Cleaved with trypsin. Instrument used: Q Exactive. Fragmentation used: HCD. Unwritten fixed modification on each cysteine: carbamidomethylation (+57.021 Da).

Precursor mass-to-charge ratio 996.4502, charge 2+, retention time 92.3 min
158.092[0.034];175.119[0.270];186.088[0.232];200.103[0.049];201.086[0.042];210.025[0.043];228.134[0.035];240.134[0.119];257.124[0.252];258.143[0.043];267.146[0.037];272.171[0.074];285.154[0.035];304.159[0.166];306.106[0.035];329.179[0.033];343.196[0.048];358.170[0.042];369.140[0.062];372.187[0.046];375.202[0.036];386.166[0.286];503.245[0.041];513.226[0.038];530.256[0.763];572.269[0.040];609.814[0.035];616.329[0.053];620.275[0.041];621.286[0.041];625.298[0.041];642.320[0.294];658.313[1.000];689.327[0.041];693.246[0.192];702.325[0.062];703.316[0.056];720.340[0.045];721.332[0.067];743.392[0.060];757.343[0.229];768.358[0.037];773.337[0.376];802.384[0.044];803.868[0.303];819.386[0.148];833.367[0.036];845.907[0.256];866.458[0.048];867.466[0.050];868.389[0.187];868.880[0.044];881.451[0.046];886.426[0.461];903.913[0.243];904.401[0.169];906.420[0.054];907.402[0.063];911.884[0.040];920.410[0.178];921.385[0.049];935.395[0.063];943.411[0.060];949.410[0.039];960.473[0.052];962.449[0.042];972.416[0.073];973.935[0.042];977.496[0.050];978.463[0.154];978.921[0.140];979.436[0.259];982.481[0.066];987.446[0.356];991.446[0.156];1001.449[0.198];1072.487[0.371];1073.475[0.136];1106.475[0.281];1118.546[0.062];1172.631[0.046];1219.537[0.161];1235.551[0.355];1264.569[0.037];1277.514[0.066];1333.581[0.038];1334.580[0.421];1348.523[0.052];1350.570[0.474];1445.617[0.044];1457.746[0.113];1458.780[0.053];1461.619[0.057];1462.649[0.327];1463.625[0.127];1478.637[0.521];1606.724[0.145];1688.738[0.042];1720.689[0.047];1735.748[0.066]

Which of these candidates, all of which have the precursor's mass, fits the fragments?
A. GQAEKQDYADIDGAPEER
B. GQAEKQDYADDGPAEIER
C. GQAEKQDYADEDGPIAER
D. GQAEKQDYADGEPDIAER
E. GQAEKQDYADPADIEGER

Option: A; peptide: GQAEKQDYADIDGAPEER.

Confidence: near certain, 99%
Annotated peaks:
175.119  y1
304.159  y2
530.256  y4
658.313  y6
773.337  y7
886.426  y8
1001.449  y9
1072.487  y10
1235.551  y11
1350.570  y12
1478.637  y13
1606.724  y14
803.868  y14++
868.389  y15++
903.913  y16++
186.088  b2
257.124  b3
386.166  b4
642.320  b6
757.343  b7
920.410  b8
991.446  b9
1106.475  b10
1334.580  b12
1462.649  b14
1688.738  b16
513.226  y4-NH3
1461.619  y13-NH3
369.140  b4-NH3
625.298  b6-NH3
1445.617  b14-NH3
158.092  a2
358.170  a4
987.446  precursor-H2O++
200.103  internal-QA
201.086  internal-AE
240.134  internal-EK-H2O
258.143  internal-EK
329.179  internal-AEK
372.187  internal-KQD